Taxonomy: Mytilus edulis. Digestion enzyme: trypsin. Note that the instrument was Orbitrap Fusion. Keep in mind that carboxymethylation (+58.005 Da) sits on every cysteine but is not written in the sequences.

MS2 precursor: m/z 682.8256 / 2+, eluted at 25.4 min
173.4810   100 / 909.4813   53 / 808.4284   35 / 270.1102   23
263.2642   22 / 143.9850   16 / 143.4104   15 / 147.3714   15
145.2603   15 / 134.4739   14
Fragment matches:
808.4284,y9
909.4813,y10
270.1102,b3
Hits: {"GPDGETGPQGPAGPK": "60%"}
Precursor neutral mass: 1363.637 Da